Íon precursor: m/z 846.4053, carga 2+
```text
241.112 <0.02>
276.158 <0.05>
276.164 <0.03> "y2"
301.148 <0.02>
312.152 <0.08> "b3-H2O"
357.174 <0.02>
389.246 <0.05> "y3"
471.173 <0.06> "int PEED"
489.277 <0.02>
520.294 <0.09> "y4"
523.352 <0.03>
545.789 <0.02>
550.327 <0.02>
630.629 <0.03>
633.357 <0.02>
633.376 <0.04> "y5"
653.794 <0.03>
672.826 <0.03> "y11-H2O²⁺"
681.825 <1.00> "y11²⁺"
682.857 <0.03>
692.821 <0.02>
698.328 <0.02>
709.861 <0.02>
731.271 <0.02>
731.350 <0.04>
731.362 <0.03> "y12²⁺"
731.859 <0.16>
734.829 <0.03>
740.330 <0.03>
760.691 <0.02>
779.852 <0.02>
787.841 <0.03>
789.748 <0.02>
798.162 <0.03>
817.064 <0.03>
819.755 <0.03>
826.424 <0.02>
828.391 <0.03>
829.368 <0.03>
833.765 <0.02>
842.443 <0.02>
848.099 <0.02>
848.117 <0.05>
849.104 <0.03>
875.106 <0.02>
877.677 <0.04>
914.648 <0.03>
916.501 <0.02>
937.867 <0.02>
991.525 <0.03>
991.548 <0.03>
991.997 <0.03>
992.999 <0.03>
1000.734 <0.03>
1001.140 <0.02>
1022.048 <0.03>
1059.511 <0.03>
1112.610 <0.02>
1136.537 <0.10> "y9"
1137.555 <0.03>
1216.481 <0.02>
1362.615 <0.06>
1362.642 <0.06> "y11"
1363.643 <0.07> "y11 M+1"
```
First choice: ETVPEEDC(cam)VIMITR
ID confidence: high
Modified residues: carbamidomethylation on C8
Elemental formula: C70H118N18O26S2
Theoretical neutral mass: 1690.7906 Da
Explained intensity: 51%
Measured neutral mass: 1690.796 Da
Order taken from the database: E1-T2, P4-E5, E6-V9, T13-R14

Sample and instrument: Sample source (organism): Candidatus Lokiarchaeum ossiferum. The study asks which proteins interact with the archaeal actin homologue (Lokiactin) in the Asgard archaeon Candidatus Lokiarchaeum ossiferum, as part of work on actin-dependent protrusion dynamics and crawling motility. Formaldehyde-crosslinked enrichment cultures were lysed, and Lokiactin complexes were immunoprecipitated with an anti-Lokiactin antibody, with IgG beads as the negative control, in replicate pull-downs. The digestion used trypsin. Instrument for these spectra: timsTOF HT.